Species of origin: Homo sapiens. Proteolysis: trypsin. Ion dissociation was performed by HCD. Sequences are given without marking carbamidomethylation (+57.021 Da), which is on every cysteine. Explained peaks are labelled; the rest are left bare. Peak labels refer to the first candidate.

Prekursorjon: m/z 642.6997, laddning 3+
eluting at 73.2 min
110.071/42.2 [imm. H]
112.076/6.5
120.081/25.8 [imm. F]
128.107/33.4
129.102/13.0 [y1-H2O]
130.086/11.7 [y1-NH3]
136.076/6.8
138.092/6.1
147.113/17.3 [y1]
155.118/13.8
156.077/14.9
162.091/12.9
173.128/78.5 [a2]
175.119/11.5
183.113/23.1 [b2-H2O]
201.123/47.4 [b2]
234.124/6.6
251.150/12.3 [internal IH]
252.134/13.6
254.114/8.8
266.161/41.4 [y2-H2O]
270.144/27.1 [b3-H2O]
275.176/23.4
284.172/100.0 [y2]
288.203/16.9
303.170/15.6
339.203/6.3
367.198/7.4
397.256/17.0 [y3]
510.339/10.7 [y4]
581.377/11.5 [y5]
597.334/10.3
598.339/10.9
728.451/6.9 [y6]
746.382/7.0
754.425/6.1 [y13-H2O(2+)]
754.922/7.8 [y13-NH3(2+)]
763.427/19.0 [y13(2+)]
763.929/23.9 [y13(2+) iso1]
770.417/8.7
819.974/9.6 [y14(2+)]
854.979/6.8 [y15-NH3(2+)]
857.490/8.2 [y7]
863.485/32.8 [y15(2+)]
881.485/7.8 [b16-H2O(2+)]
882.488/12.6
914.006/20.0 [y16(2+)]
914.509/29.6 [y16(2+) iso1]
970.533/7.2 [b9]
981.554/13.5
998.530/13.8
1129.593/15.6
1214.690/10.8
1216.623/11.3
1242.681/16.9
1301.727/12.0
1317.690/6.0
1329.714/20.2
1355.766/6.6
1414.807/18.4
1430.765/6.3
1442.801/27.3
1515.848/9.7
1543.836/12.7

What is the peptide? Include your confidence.
1. VTSIADRLNVEFALIHK (99%)

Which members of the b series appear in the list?
b2 and b9.

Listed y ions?
y1, y2, y3, y4, y5, y6, y7, y13, y14, y15 and y16.